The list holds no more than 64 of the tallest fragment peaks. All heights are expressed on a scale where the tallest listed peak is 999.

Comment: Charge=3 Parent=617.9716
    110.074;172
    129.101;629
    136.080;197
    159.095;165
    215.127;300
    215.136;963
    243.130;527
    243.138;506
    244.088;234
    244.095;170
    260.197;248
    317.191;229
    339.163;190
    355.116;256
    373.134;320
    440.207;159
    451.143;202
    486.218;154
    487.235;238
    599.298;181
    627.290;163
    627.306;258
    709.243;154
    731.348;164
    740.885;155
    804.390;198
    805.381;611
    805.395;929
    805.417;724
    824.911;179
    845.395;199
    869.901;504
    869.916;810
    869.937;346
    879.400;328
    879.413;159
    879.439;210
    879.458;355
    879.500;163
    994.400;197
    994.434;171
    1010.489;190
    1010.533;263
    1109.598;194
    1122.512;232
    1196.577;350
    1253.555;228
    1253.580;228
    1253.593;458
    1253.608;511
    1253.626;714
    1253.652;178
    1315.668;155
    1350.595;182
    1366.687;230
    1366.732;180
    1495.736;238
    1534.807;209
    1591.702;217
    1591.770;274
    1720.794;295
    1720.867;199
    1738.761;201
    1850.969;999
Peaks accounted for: y2 = 260.20 | y7 = 879.46 | y8 = 1010.49 | y9 = 1196.58 | y10 = 1253.59 | y10++ = 627.31 | y11 = 1366.69 | y12++ = 740.89 | y13++ = 805.38 | y14 = 1738.76 | y14++ = 869.92 | b2 = 243.13 | b4 = 486.22 | b5 = 599.30 | b14 = 1720.79 | y13-H2O = 1591.77 | a2 = 215.14 | internal EEN = 373.13
Match: IEENIGWMDKNFDKI
Estimated probability: 0.99
Precursor mass error: +3.1 ppm | Explained intensity: 33% | Cleavages seen: 10 of 14 | From protein: Endoplasmic reticulum aminopeptidase 1 (ERAP1, Q9NZ08) | Taxon: Homo sapiens | Observed mass: 1850.893 Da | Order taken from the database: D9-D13

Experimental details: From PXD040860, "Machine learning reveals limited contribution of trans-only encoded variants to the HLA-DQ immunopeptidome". Source organism: Homo sapiens. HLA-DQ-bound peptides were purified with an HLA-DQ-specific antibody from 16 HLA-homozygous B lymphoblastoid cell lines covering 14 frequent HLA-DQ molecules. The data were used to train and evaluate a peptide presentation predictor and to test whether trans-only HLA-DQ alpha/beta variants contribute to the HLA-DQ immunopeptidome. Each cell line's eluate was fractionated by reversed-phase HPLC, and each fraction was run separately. Sample details: run type: fraction series; strain: IHW09004; material: HLA-homozygous B lymphoblastoid cells; medium: RPMI with 15% fetal bovine serum and sodium pyruvate; extract: HLA-DQ-bound peptides (SPVL3 antibody affinity eluate); fraction: RP-HPLC fraction 23. The peptides went into the measurement without being digested by a protease. The data come from TripleTOF 5600.